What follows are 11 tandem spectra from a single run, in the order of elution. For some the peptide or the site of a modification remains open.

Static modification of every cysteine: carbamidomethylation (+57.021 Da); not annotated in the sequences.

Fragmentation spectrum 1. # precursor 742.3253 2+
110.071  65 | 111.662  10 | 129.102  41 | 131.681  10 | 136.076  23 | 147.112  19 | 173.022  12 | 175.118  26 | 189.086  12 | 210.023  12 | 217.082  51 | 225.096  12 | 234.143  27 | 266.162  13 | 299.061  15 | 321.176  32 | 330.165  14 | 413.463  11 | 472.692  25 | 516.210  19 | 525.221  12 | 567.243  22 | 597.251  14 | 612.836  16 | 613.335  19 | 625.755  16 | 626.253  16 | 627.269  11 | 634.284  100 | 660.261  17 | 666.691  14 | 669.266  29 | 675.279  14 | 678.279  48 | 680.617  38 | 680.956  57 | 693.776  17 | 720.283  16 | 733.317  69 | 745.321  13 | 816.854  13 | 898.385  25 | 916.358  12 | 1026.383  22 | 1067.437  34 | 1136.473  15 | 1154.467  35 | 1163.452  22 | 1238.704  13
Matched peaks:
m/z 634.284: y11²⁺
m/z 733.317: precursor-H2O²⁺
m/z 110.071: imm H
m/z 217.082: b2
m/z 129.102: y1-H2O
m/z 1154.467: y10
m/z 1067.437: y9
m/z 321.176: y3
m/z 669.266: b12²⁺
m/z 234.143: y2
m/z 1163.452: b10
m/z 147.112: y1
m/z 660.261: b12-H2O²⁺
m/z 626.253: b11²⁺ isotope
m/z 625.755: b11²⁺
m/z 1136.473: y10-H2O
m/z 330.165: b3
m/z 189.086: a2
m/z 525.221: y9-H2O²⁺
m/z 225.096: int(SH)
Proposed sequence: TDLSSEHFSHSSK and a sodium ion in place of a proton (+21.982 Da), position not fixed by the fragments (probable)
Protein: Sperm-associated antigen 5 (SPAG5, Q96R06)

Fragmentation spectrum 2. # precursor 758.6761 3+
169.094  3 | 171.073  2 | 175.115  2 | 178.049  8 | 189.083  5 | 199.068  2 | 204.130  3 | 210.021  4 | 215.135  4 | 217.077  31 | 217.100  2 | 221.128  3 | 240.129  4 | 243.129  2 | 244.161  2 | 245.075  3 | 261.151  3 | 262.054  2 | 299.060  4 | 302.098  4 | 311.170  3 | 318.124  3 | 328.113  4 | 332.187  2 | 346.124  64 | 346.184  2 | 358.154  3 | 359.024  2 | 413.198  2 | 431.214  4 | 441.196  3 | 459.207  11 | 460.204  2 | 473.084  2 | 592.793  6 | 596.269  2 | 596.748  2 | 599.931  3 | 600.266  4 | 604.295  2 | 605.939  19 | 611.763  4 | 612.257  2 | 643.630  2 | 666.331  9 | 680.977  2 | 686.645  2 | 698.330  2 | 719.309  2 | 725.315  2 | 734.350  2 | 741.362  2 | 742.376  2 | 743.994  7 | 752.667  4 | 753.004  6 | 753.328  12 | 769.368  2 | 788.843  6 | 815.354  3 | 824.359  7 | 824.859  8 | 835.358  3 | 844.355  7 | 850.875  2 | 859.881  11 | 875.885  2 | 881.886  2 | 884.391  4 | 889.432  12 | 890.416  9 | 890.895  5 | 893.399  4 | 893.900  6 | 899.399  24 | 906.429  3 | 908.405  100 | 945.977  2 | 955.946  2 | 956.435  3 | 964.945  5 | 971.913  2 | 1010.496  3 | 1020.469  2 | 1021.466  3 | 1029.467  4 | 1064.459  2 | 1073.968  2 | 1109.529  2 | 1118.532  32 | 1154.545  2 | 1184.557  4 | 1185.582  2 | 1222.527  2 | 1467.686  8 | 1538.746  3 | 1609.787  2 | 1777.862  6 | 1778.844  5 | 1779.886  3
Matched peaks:
m/z 908.405: y19²⁺
m/z 346.124: b3
m/z 217.077: b2
m/z 899.399: y19-H2O²⁺
m/z 753.328: y15²⁺
m/z 859.881: y18²⁺
m/z 459.207: b4
m/z 824.859: y17²⁺ isotope
m/z 824.359: y17²⁺
m/z 788.843: y16²⁺
m/z 753.004: precursor-NH3³⁺
m/z 592.793: y12²⁺
m/z 189.083: a2
m/z 964.945: y20²⁺
m/z 1184.557: y12
m/z 328.113: b3-H2O
m/z 431.214: a4
m/z 752.667: precursor-H2O³⁺
m/z 1029.467: y21²⁺
m/z 311.170: int(PAAA)
m/z 261.151: y3
m/z 441.196: b4-H2O
m/z 318.124: a3
m/z 245.075: int(DE)
m/z 815.354: y17-H2O²⁺
m/z 204.130: y2
m/z 956.435: y20-NH3²⁺
m/z 643.630: y20³⁺
m/z 850.875: y18-H2O²⁺
m/z 741.362: y8
m/z 1020.469: y21-H2O²⁺
m/z 332.187: y4
m/z 686.645: y21³⁺
m/z 604.295: y7
m/z 769.368: b8
m/z 698.330: b7
m/z 1064.459: b22²⁺
m/z 955.946: y20-H2O²⁺
m/z 199.068: b2-H2O
m/z 971.913: b19²⁺
Proposed sequence: TDELPAAAPADSAREHGSQAGGK, carrying a potassium ion in place of a proton (+37.956 Da) at an undetermined site (probable)
Protein: Clustered mitochondria protein homolog (Cluh, A0A0R4J140)

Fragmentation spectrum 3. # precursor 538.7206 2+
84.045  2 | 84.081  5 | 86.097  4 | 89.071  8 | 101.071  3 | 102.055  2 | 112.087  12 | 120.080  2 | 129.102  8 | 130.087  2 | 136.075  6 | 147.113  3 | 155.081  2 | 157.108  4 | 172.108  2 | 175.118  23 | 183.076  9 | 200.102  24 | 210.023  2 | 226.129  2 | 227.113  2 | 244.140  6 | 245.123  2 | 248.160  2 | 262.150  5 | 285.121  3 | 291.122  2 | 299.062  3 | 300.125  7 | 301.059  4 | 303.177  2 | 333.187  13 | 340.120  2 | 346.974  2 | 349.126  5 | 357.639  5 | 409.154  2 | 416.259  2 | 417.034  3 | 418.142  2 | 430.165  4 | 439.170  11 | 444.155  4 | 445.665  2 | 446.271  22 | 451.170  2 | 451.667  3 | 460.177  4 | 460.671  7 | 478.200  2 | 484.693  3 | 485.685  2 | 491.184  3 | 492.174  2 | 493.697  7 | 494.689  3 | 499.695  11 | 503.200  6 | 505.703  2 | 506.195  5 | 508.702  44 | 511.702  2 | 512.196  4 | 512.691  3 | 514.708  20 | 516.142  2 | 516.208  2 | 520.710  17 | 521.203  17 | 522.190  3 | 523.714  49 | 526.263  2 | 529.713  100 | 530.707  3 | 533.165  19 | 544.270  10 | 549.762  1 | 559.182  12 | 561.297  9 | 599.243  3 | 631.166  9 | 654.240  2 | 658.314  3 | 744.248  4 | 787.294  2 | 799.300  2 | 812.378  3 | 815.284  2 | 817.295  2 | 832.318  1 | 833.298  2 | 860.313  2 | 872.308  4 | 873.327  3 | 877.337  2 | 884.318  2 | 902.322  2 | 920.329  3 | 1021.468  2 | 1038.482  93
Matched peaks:
m/z 529.713: precursor-H2O²⁺
m/z 200.102: b2
m/z 175.118: y1
m/z 446.271: y4
m/z 333.187: y3
m/z 112.087: imm R-NH3
m/z 439.170: y7²⁺
m/z 544.270: y5-NH3
m/z 561.297: y5
m/z 183.076: b2-NH3
m/z 631.166: b5
m/z 244.140: y2-H2O
m/z 503.200: y8²⁺
m/z 136.075: imm Y
m/z 357.639: y6²⁺
m/z 349.126: y6-NH3²⁺
m/z 262.150: y2
m/z 744.248: b6
m/z 430.165: y7-H2O²⁺
m/z 86.097: imm L/I
m/z 157.108: y1-H2O
m/z 494.689: y8-NH3²⁺
m/z 101.071: imm Q
m/z 172.108: a2
m/z 787.294: a7
m/z 84.045: imm Q-NH3
m/z 860.313: y7-NH3
m/z 877.337: y7
m/z 516.142: b4
m/z 815.284: b7
m/z 902.322: b8
m/z 245.123: y2-NH3
Proposed sequence: AQYDDIASR with a calcium ion in place of two protons (+37.947 Da) (unlocalised) (probable)

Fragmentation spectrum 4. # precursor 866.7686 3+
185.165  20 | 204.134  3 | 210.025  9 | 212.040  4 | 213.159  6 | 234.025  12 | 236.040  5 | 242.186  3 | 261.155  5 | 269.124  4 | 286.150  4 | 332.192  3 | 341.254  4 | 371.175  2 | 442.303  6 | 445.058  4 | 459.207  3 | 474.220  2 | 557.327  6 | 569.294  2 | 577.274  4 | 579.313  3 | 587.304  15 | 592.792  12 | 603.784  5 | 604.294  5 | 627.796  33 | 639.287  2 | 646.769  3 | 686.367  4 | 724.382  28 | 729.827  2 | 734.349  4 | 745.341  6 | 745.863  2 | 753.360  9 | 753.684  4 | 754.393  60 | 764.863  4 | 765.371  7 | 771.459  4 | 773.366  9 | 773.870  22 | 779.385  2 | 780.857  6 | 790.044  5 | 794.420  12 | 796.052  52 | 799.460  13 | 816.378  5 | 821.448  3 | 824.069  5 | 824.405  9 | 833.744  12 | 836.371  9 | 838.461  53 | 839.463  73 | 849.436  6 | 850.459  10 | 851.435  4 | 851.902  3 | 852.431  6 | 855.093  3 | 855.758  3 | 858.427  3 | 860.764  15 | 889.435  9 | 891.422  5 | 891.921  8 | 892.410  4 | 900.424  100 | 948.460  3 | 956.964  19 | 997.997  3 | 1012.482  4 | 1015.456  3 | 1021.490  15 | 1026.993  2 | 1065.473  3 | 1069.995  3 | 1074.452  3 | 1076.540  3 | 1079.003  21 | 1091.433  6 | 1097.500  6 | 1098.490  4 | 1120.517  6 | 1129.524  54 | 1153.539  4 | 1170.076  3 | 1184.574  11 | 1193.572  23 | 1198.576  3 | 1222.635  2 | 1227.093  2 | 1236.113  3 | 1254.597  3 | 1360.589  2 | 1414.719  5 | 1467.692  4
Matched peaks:
m/z 900.424: y19²⁺
m/z 1129.524: y23²⁺
m/z 796.052: y24³⁺
m/z 1193.572: y24²⁺
m/z 1079.003: y22²⁺
m/z 185.165: a2
m/z 956.964: y20²⁺
m/z 1021.490: y21²⁺
m/z 860.764: precursor-H2O³⁺
m/z 799.460: b7
m/z 833.744: y25³⁺
m/z 592.792: y12²⁺
m/z 1184.574: y12
m/z 891.921: y19-H2O²⁺ isotope
m/z 213.159: b2
m/z 1120.517: y23-H2O²⁺
m/z 442.303: b4
m/z 780.857: y16²⁺
m/z 745.341: y15²⁺
m/z 557.327: b5
m/z 1414.719: b14
m/z 891.422: y19-H2O²⁺
m/z 261.155: y3
m/z 816.378: y17²⁺
m/z 686.367: b6
m/z 341.254: b3
m/z 771.459: a7
m/z 1012.482: y21-H2O²⁺
m/z 851.902: y18²⁺
m/z 332.192: y4
m/z 1069.995: y22-H2O²⁺
m/z 948.460: y20-NH3²⁺
m/z 997.997: b19²⁺
m/z 459.207: int(TDEL)
m/z 204.134: y2
m/z 474.220: int(KTDE)
Proposed sequence: VIKTDELPAAAPADSAREHGSQAGGK, carrying a sodium ion in place of a proton (+21.982 Da) at an undetermined site (probable)
Protein: Clustered mitochondria protein homolog (Cluh, A0A0R4J140)

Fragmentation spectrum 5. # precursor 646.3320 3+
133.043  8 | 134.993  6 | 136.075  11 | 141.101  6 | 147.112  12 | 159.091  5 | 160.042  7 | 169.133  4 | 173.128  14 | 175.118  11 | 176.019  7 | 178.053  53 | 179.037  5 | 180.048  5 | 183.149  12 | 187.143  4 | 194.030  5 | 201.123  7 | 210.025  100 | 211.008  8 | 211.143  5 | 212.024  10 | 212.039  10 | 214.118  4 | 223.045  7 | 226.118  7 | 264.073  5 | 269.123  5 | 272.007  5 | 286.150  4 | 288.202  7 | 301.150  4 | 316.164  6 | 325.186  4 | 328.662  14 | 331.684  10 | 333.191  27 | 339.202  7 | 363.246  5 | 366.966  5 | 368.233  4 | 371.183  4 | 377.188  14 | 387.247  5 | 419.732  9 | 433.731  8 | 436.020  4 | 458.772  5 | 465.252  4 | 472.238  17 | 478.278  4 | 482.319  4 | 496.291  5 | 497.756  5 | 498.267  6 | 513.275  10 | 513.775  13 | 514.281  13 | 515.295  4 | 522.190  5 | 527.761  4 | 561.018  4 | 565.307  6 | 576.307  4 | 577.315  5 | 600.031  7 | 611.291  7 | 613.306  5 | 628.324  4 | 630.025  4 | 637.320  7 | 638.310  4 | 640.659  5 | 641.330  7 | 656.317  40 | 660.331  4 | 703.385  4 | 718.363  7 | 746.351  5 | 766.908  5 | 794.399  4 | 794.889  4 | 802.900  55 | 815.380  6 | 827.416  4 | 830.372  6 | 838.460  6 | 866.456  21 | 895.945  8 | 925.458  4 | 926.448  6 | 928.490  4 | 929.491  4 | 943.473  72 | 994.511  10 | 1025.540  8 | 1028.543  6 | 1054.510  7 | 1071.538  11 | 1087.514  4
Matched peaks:
m/z 943.473: y7
m/z 802.900: b13²⁺
m/z 656.317: b5
m/z 333.191: y2
m/z 866.456: b7
m/z 472.238: y7²⁺
m/z 377.188: b6²⁺
m/z 328.662: b5²⁺
m/z 147.112: y1
m/z 183.149: int(PL-CO)
m/z 1071.538: y8
m/z 994.511: b8
m/z 895.945: b14²⁺
m/z 433.731: b7²⁺
m/z 133.043: imm C(cam)
m/z 1054.510: y8-NH3
m/z 339.202: int(PLQ)
m/z 226.118: int(QP)
m/z 718.363: y5
m/z 611.291: int(PQNRD)
m/z 641.330: y10²⁺
m/z 926.448: y7-NH3
m/z 316.164: y2-NH3
m/z 838.460: a7
m/z 640.659: precursor-NH3³⁺
m/z 269.123: b2-NH3
m/z 211.143: int(PL)
m/z 496.291: b4
m/z 159.091: imm W
m/z 497.756: b8²⁺
m/z 527.761: y8-NH3²⁺
m/z 286.150: b2
m/z 628.324: a5
m/z 638.310: b5-H2O
m/z 925.458: y7-H2O
m/z 478.278: b4-H2O
Proposed sequence: ERPLCPLQPQNRDWK (secure)
Mods: only the fixed ones; Explained intensity: 46%; Cleavages seen: 9 of 14; Residues the ladder does not order: E1-R2, P3-L4, P9-Q10, N11-D13

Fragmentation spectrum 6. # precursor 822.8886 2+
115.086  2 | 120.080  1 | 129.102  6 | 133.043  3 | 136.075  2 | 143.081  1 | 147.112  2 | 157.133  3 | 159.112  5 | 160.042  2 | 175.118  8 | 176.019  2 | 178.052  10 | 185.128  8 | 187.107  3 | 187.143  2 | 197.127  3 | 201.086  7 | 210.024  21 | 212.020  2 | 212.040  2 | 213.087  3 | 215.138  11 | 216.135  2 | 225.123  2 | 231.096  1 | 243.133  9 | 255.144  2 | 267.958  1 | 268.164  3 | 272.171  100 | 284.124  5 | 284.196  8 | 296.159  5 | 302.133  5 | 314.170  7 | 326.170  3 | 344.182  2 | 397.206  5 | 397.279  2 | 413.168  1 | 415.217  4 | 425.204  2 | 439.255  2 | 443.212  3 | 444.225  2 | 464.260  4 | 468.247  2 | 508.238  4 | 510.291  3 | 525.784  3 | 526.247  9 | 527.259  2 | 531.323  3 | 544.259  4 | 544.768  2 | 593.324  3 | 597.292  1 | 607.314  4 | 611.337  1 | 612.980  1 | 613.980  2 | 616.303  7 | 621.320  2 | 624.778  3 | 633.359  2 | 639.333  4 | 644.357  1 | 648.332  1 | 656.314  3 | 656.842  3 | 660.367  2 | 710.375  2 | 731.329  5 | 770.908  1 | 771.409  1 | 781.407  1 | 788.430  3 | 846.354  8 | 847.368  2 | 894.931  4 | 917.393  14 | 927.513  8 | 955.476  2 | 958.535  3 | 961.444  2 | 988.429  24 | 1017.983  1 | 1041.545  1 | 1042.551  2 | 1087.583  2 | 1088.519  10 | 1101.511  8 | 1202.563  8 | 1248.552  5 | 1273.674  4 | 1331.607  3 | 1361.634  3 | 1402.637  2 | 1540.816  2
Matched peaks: no ion series assigned
Proposed sequence: not identified

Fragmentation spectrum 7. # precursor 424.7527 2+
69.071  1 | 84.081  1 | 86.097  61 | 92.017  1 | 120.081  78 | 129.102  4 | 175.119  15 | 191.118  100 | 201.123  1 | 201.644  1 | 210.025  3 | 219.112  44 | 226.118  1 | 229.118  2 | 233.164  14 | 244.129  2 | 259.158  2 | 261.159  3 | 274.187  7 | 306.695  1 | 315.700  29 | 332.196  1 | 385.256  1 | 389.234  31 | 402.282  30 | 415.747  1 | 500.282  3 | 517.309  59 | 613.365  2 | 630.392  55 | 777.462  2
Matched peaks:
m/z 191.118: a2
m/z 120.081: imm F
m/z 86.097: imm L/I
m/z 517.309: y4
m/z 630.392: y5
m/z 219.112: b2
m/z 389.234: y6²⁺
m/z 402.282: y3
m/z 315.700: y5²⁺
m/z 175.119: y1
m/z 233.164: int(FI-CO)
m/z 274.187: y2
m/z 500.282: y4-NH3
m/z 261.159: int(FI)
m/z 259.158: y4²⁺
m/z 613.365: y5-NH3
m/z 229.118: int(ID)
m/z 244.129: int(DK)
m/z 777.462: y6
m/z 332.196: b3
m/z 84.081: imm K-NH3
m/z 306.695: y5-H2O²⁺
m/z 201.123: int(ID-CO)
m/z 385.256: y3-NH3
m/z 415.747: precursor-H2O²⁺
Proposed sequence: AFIDKVR (secure)
Mods: none; Explained intensity: 98%; Cleavages seen: 6 of 6; Residues the ladder does not order: none

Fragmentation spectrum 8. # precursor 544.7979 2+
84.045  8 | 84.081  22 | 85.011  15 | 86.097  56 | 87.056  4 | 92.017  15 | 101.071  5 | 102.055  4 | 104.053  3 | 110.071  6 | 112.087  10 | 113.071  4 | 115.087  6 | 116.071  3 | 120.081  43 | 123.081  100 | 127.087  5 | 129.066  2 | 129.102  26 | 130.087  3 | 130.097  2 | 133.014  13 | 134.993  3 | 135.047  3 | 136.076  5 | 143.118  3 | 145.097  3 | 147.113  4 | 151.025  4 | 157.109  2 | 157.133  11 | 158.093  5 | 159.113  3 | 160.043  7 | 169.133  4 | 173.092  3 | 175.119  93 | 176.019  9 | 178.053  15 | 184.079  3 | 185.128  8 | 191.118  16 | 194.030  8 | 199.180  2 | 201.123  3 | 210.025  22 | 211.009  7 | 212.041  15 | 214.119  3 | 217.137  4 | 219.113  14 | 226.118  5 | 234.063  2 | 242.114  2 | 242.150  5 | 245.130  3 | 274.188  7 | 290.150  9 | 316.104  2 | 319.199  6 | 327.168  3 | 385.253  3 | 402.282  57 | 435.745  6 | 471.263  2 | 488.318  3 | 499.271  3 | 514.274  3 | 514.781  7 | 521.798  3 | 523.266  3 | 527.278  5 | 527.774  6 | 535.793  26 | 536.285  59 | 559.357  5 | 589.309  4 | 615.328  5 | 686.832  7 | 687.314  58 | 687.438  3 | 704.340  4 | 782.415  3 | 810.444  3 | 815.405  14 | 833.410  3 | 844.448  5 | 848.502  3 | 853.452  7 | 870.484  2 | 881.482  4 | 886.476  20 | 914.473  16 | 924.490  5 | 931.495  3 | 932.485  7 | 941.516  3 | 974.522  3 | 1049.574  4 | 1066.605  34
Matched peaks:
m/z 175.119: y1
m/z 536.285: precursor-NH3²⁺
m/z 687.314: b6
m/z 402.282: y3
m/z 86.097: imm L/I
m/z 120.081: imm F
m/z 535.793: precursor-H2O²⁺
m/z 84.081: imm K-NH3
m/z 886.476: a8
m/z 914.473: b8
m/z 191.118: a2
m/z 219.113: b2
m/z 815.405: b7
m/z 112.087: imm R-NH3
m/z 290.150: b3
m/z 274.188: y2
m/z 853.452: y7-NH3
m/z 435.745: y7²⁺
m/z 924.490: y8-NH3
m/z 158.093: y1-NH3
m/z 385.253: y3-NH3
m/z 782.415: y6-NH3
m/z 941.516: y8
m/z 157.109: y1-H2O
m/z 471.263: y8²⁺
m/z 870.484: y7
Proposed sequence: FAAFIDKVR, carrying a sodium ion in place of a proton (+21.982 Da) at an undetermined site (probable)

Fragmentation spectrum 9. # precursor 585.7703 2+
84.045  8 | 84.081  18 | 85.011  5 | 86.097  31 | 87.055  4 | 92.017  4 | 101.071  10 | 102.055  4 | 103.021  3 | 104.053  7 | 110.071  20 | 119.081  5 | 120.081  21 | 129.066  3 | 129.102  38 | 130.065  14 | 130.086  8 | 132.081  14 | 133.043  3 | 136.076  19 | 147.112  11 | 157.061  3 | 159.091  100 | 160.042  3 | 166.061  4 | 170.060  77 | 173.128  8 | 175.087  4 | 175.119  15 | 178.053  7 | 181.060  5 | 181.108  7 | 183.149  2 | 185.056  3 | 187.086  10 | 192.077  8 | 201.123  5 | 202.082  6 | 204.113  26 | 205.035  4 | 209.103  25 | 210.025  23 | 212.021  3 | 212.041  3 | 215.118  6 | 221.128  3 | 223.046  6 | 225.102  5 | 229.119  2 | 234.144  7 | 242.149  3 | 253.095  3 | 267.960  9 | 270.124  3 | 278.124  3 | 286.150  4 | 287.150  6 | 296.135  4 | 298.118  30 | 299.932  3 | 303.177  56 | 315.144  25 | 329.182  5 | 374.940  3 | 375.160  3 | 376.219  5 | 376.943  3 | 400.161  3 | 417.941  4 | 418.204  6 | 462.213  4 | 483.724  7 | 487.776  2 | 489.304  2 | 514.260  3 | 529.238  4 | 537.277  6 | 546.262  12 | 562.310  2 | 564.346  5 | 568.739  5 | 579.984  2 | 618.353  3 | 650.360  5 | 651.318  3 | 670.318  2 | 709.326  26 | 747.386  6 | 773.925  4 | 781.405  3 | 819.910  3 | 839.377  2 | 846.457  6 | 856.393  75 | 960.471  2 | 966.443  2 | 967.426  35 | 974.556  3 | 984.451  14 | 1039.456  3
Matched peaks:
m/z 159.091: imm W
m/z 856.393: y6
m/z 303.177: y2
m/z 967.426: y7-NH3
m/z 298.118: b2-NH3
m/z 709.326: y5
m/z 315.144: b2
m/z 120.081: imm F
m/z 136.076: imm Y
m/z 175.119: y1
m/z 984.451: y7
m/z 546.262: y4
m/z 101.071: imm Q
m/z 84.045: imm Q-NH3
m/z 287.150: a2
m/z 418.204: y3
m/z 529.238: y4-NH3
m/z 462.213: b3
m/z 286.150: y2-NH3
Proposed sequence: WQFYQN(deam)QR (secure)
Mods: deamidation on N6; Explained intensity: 44%; Cleavages seen: 7 of 7; Protein: Keratin, type II cuticular Hb5 (KRT85, P78386); Residues the ladder does not order: none

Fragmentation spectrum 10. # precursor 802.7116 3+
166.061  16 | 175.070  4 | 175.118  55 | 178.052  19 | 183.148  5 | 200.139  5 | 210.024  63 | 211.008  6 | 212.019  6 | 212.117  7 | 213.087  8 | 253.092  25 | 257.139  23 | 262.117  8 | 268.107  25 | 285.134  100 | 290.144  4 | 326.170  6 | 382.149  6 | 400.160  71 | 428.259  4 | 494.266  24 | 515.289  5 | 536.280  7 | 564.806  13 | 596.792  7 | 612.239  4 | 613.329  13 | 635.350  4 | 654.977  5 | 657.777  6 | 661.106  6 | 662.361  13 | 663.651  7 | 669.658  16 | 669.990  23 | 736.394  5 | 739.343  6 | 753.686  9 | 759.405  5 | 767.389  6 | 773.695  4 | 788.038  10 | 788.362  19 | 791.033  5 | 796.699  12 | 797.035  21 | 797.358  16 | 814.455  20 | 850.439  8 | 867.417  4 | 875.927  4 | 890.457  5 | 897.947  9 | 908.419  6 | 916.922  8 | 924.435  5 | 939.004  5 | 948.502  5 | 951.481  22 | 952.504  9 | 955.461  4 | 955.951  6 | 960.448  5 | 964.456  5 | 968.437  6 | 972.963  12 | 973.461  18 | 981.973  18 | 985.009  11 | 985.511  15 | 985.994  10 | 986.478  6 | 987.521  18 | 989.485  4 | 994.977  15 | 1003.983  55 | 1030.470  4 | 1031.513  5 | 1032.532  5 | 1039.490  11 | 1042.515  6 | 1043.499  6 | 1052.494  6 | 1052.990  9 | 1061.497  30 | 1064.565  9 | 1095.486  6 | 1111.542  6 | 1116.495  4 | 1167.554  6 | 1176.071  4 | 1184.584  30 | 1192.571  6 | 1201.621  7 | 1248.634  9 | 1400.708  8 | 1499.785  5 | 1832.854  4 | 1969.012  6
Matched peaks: no ion series assigned
Proposed sequence: no reliable match

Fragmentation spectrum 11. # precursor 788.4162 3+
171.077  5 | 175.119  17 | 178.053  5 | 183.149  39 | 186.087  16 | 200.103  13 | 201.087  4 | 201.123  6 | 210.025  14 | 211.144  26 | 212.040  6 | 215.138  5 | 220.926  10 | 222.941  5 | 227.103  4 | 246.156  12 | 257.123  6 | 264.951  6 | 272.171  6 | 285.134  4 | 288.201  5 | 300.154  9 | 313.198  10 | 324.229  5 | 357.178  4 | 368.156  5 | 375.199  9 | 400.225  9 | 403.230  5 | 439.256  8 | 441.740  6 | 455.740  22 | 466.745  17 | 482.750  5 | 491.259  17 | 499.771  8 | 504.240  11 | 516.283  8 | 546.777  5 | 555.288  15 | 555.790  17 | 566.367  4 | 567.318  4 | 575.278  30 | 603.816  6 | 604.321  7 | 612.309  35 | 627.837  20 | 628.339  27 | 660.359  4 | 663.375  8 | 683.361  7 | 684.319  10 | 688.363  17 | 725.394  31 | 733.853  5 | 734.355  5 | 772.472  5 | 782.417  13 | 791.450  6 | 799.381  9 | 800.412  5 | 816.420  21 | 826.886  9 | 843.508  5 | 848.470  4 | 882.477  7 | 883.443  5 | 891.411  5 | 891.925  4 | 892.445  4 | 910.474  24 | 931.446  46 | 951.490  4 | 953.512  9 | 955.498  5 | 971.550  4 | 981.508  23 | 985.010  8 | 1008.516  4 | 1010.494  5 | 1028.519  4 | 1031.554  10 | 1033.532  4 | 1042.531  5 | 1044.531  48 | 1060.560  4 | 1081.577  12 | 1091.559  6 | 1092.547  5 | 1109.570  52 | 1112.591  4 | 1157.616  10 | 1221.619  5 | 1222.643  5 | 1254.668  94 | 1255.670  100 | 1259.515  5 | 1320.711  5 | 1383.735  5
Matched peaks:
m/z 1255.670: y11 isotope
m/z 1254.668: y11
m/z 1109.570: b11
m/z 1044.531: y9
m/z 931.446: y8
m/z 183.149: int(PI-CO)
m/z 612.309: b6
m/z 725.394: b7
m/z 575.278: y5
m/z 628.339: y11²⁺ isotope
m/z 211.144: int(PI)
m/z 910.474: b9
m/z 981.508: b10
m/z 455.740: b9²⁺
m/z 816.420: y7
m/z 627.837: y11²⁺
m/z 491.259: b10²⁺
m/z 555.790: b11²⁺ isotope
m/z 688.363: y6
m/z 175.119: y1
m/z 186.087: int(GQ)
m/z 555.288: b11²⁺
m/z 782.417: b8
m/z 200.103: int(QA)
m/z 1081.577: a11
m/z 246.156: y2
m/z 504.240: y4
m/z 1157.616: y10
m/z 313.198: b3
m/z 953.512: a10
m/z 375.199: y3
m/z 439.256: int(PIID)
m/z 683.361: y12-NH3²⁺
m/z 882.477: a9
m/z 604.321: b12²⁺ isotope
m/z 257.123: int(GQA)
m/z 603.816: b12²⁺
m/z 1091.559: b11-H2O
m/z 546.777: b11-NH3²⁺
m/z 482.750: b10-NH3²⁺
m/z 1092.547: b11-NH3
m/z 324.229: int(PII)
m/z 357.178: int(IDQ)
m/z 660.359: b13²⁺
m/z 567.318: int(PIIDQ)
m/z 201.087: int(AE)
Proposed sequence: VGRPSN(deam)IGQAQPIIDQLAEEAR (probable)
Mods: deamidation on N6; Explained intensity: 74%; Cleavages seen: 17 of 21; Residues the ladder does not order: V1-R3, P4-N6

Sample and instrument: Species in the dataset: Homo sapiens and Mus musculus. Protease: trypsin. The experiment used Q Exactive as its mass spectrometer.